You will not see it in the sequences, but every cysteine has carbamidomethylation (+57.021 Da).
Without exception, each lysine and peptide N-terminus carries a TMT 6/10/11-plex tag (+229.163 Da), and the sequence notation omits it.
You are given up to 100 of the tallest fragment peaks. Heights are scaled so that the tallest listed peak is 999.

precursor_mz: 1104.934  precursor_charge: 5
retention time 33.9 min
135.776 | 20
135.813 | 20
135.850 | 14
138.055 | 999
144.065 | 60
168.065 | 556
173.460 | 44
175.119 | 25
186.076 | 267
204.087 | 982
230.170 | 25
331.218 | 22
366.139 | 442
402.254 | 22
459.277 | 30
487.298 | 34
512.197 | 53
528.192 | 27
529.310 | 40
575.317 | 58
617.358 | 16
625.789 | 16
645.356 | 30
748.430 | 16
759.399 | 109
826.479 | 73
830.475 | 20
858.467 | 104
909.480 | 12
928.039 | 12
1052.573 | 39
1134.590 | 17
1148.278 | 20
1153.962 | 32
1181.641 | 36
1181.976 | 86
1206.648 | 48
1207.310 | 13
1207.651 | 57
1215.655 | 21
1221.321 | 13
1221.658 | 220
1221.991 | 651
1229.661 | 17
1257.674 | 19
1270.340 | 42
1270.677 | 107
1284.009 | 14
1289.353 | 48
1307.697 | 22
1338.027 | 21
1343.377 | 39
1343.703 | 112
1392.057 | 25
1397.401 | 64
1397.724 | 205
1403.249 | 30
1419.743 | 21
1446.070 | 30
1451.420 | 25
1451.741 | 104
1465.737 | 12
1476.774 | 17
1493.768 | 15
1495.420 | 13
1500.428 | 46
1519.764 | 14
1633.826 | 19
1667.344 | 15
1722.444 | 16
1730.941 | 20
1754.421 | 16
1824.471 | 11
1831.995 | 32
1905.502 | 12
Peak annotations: y1+ +R 175.119 | y5+ 487.298 | y8+ +PIE 826.479 | y10+ +PE 1052.573 | y11++ +P 575.317 | y12+ +G 1206.648 | y13+ +T 1307.697 | y14+ +W 1493.768 | b1+ +T 331.218 | b2+ +A 402.254 | b3+ +G 459.277 | b4+ +W 645.356 | b5+ +N 759.399 | b6+ +V 858.467 | b12++ 748.430 | a4+ 617.358 | a6+ 830.475 | HexNAc fragment 138.055 | HexNAc fragment 144.065 | HexNAc-2H2O 168.065 | HexNAc-H2O 186.076 | HexNAc 204.087 | HexHexNAc 366.139 | HexHexNAcFuc 512.197 | Hex2HexNAc 528.192 | Y0+++ 1153.962 | Y1+++ 1221.658 | Y1+Fuc+++ 1270.340 | Y2+++ 1289.353 | Y2+Fuc+++ 1338.027 | Y3+++ 1343.377 | Y1++ 1831.995 | intact tag 230.170 | y12+ M+1 1207.651 | Y1+++ M+1 1221.991 | Y1+Fuc+++ M+1 1270.677 | Y3+++ M+1 1343.703
Peptide candidates:
- TAGWNVPIGTLRPFLNWTGPPEPIEAAVAR plus an N-glycan near 2061 Da; its composition is open	90%

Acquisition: organism=Homo sapiens. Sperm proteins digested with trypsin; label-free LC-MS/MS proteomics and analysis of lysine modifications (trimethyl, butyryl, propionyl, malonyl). Conditions of this sample: material: sperm from semen; clinical group: normal. The protease here was trypsin. Fragment spectra were generated by HCD and measured on Orbitrap Fusion.